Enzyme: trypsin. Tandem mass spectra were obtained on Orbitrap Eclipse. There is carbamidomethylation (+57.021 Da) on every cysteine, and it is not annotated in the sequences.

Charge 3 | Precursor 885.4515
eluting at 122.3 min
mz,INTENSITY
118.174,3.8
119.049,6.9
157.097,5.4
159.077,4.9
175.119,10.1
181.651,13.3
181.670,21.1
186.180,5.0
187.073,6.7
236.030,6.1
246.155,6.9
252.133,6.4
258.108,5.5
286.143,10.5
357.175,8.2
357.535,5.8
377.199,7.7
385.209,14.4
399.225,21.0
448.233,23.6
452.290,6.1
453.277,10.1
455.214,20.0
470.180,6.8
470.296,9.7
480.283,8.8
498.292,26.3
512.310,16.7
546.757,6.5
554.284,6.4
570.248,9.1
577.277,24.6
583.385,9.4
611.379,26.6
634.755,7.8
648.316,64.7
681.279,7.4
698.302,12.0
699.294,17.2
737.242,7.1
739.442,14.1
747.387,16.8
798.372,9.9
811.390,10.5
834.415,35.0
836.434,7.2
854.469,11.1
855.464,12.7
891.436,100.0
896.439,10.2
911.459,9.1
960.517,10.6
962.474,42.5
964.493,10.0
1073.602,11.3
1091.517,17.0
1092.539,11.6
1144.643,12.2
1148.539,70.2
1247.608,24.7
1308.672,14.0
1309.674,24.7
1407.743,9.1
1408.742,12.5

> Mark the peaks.
y1 +R	175.119
y2 +A	246.155
y3 +M	377.199
y4 +A	448.233
y5 +E	577.277
y6 +A	648.316
y7 +V	747.387
y8 +S	834.415
y9 +G	891.436
y10 +A	962.474
y11 +E	1091.517
y12 +G	1148.539
y13 +V	1247.608
b4	385.209
b5 +L	498.292
b6 +L	611.379
b8 +GA	739.442
b9 +D	854.469
b13	1308.672
b14 +V	1407.743
b5-H2O	480.283
a5	470.296
a6	583.385
internal VG	157.097
internal AD-CO	159.077
internal AD	187.073
internal GEA	258.108
internal VGE	286.143
internal LGAD	357.175
internal DLLG	399.225
internal DPEL	455.214
internal PELDV	554.284
b14 M+1	1408.742

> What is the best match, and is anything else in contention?
GLVDLLGADPELDVVGEAGSVAEAMAR
Confidence: high
Close rivals: n/a

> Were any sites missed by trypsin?
No missed sites.

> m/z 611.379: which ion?
m/z 611.379 corresponds to b6, i.e. the first 6 residues (GLVDLL), charge 1+.

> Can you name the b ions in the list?
b4, b5, b6, b8, b9, b13 and b14.